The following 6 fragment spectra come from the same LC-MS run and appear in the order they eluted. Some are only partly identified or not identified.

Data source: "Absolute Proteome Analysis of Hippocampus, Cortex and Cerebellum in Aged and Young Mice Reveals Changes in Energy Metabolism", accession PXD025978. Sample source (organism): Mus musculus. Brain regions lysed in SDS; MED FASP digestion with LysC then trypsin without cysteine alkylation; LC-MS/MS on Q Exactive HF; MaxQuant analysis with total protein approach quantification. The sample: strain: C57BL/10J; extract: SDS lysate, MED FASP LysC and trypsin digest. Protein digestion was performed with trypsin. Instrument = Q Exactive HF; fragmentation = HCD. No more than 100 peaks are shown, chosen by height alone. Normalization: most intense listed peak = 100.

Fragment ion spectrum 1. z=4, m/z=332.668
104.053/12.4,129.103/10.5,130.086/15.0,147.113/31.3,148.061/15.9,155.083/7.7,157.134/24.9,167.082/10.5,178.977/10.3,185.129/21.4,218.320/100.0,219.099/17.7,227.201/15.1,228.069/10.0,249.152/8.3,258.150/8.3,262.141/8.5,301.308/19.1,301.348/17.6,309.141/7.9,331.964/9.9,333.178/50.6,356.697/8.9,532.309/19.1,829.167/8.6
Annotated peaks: none made
Top candidate: none found

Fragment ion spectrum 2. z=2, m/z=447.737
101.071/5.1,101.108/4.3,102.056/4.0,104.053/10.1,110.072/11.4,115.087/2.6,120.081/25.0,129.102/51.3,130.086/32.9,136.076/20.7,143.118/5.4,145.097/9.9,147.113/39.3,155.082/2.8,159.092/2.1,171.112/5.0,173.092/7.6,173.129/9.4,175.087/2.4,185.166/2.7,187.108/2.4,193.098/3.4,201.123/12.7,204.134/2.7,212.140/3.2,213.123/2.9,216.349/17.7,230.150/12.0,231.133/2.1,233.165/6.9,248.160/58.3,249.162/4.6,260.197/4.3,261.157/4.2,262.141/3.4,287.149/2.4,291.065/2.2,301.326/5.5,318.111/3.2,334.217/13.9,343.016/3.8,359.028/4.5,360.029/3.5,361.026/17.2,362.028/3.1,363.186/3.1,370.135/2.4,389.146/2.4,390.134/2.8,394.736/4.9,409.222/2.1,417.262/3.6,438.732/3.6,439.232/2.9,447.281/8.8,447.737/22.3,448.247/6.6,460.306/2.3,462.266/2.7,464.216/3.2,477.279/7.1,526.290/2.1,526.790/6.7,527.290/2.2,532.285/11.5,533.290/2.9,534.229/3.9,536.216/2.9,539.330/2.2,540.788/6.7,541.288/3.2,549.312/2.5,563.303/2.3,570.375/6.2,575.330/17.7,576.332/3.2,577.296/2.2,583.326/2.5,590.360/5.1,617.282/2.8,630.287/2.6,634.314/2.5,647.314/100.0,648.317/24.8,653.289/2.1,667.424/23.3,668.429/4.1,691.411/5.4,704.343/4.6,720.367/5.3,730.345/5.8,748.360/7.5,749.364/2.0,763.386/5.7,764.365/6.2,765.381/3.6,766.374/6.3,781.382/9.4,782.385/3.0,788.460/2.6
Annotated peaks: none made
Top candidate: unknown

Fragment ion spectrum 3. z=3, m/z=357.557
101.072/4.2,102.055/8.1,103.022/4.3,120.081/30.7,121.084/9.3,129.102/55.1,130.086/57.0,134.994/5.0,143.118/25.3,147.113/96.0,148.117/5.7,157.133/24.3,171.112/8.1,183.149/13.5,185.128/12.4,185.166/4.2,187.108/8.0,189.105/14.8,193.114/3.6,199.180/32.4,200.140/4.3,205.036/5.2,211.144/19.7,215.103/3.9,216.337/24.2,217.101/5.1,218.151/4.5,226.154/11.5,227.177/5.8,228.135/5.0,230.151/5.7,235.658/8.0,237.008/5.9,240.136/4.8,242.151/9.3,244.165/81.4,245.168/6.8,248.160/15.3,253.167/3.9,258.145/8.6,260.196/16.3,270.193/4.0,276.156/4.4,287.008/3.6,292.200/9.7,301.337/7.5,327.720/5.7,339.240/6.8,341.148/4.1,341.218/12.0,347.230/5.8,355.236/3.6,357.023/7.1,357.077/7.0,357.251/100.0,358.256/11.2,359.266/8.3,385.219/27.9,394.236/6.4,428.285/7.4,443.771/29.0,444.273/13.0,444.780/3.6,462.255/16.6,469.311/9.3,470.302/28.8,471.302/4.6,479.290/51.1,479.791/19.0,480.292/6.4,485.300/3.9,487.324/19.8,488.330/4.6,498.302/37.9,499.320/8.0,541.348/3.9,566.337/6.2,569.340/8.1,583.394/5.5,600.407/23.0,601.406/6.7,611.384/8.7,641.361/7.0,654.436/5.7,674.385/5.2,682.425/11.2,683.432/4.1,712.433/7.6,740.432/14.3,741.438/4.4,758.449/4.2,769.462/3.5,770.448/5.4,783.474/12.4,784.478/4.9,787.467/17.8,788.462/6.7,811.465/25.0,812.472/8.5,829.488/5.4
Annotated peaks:
y1 147.113
y2 276.156
y5 674.385
y6 787.467
y6^2 394.236
y7^2 443.771
y8^2 479.290
b2 185.128
b6 682.425
y1-H2O 129.102
y1-NH3 130.086
y2-H2O 258.145
y6-H2O 769.462
a2 157.133
E immonium 102.055
y1 iso1 148.117
y7^2 iso1 444.273
y8^2 iso1 479.791
y8^2 iso2 480.292
b6 iso1 683.432
Top candidate: LAVLRELEK, probability 98%
Chemical formula: C48H87N13O14; Theoretical neutral mass: 1069.6495 Da; Intensity explained: 32%
Further peaks fit a co-eluting peptide: IRDLLDVTK [z=3] - y2 248.160, b2 270.193, y3 347.230, b3 385.219, y4 462.255, b4 498.302, b5 611.384

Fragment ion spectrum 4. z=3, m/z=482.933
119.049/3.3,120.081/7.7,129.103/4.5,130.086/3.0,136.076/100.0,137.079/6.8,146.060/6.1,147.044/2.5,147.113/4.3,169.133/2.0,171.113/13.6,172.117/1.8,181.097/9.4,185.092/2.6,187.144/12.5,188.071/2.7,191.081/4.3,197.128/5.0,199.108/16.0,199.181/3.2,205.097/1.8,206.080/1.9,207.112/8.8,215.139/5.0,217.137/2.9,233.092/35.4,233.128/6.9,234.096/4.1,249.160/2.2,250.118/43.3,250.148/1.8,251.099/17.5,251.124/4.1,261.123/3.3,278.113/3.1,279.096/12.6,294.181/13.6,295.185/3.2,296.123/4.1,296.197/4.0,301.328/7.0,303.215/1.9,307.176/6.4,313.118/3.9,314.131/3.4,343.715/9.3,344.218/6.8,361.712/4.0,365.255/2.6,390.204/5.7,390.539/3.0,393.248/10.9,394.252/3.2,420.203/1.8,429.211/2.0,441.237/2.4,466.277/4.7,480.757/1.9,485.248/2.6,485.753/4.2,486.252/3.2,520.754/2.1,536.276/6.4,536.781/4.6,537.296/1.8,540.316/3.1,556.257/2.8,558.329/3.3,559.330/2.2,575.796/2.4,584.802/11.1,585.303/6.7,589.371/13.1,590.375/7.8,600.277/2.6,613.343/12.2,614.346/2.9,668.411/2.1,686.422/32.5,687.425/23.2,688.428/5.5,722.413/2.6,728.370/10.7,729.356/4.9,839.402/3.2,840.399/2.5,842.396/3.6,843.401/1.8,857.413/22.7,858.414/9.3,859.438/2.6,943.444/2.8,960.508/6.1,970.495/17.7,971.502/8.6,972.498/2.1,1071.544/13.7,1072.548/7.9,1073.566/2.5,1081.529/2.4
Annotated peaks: none made
Top candidate: none found
Several fragments fit a peptide of similar m/z: YDPTIEDFYRK [z=3] - y1 147.113, b2 279.096, y2 303.215, y3 466.277, y4 613.343, y5 728.370, y6 857.413, y7 970.495, y8 1071.544

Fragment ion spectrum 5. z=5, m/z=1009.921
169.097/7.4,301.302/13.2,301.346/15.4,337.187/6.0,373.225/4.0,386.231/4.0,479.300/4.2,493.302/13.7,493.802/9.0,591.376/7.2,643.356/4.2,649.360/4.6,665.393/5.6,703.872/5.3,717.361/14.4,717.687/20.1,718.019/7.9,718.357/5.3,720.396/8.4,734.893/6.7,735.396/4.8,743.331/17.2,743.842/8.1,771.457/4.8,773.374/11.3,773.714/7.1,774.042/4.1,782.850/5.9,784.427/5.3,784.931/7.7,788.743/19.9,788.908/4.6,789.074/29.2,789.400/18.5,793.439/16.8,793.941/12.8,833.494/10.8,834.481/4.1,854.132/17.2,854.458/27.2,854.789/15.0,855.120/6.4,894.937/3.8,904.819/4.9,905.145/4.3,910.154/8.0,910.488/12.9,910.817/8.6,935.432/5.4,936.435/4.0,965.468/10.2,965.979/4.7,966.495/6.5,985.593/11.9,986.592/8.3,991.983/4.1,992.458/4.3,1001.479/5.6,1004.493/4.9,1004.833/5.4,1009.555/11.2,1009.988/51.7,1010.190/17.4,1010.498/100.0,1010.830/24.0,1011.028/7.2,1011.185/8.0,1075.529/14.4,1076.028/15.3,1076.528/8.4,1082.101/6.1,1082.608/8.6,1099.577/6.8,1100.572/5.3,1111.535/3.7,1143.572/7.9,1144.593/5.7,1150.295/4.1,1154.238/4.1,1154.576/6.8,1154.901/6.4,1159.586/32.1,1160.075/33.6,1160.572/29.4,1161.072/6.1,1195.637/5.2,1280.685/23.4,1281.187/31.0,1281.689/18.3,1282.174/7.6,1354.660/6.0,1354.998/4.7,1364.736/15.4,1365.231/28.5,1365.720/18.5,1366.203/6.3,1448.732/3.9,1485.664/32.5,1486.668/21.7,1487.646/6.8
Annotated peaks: none made
Top candidate: none found

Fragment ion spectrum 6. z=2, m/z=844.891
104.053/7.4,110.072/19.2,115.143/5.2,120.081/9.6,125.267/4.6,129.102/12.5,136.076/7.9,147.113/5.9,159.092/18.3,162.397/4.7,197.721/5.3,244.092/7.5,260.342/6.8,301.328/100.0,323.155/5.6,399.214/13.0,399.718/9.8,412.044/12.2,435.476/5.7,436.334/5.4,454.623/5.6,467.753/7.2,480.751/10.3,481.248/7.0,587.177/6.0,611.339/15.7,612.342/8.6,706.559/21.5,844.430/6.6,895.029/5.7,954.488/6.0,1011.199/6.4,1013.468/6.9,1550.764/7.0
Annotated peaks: none made
Top candidate: no peptide assigned